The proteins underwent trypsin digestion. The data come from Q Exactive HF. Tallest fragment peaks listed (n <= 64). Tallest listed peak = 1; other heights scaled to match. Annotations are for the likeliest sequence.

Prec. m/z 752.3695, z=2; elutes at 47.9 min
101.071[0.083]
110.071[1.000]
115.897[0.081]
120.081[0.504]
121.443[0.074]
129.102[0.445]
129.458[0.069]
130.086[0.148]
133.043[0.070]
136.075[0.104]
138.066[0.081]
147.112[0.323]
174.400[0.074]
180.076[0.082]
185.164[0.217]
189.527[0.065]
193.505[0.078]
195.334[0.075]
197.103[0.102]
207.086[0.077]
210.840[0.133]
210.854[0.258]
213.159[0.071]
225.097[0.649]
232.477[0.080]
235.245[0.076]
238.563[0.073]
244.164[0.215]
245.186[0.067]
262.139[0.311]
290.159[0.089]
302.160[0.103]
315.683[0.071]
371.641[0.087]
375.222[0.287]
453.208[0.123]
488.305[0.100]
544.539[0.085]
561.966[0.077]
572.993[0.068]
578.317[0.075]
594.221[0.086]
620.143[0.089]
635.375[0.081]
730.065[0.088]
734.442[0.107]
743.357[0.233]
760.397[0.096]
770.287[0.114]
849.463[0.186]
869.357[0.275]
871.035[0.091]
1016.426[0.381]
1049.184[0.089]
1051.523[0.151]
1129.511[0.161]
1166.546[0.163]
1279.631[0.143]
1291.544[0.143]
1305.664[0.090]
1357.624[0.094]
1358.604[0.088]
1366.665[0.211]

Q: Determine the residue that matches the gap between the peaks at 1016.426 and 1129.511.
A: Subtraction gives 113.085, which matches the residue mass of leucine or isoleucine (L/I) (113.084).

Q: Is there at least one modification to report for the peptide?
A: Yep: deamidation on N6.

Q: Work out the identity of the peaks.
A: 147.112 -> y1+, 262.139 -> y2+, 375.222 -> y3+, 488.305 -> y4+, 635.375 -> y5+, 734.442 -> y6+, 849.463 -> y7+, 1051.523 -> y9+, 1166.546 -> y10+, 1279.631 -> y11+, 1366.665 -> y12+, 225.097 -> b2+, 453.208 -> b4+, 770.287 -> b7+, 869.357 -> b8+, 1016.426 -> b9+, 1129.511 -> b10+, 1357.624 -> b12+, 129.102 -> y1-H2O+, 130.086 -> y1-NH3+, 207.086 -> b2-H2O+, 197.103 -> a2+, 743.357 -> precursor-H2O++, 110.071 -> immonium H, 120.081 -> immonium F

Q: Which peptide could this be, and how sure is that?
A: HSLDSN[Deamidated]DVFILDK
Probability correct: 98%
Could also be: nothing close

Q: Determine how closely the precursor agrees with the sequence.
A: Error -0.6 ppm vs. calculated m/z 752.3699.

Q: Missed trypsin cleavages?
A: Zero missed sites.

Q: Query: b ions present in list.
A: b2, b4, b7, b8, b9, b10 and b12.

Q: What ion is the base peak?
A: You are looking at immonium H at m/z 110.071, which corresponds to the immonium ion of histidine.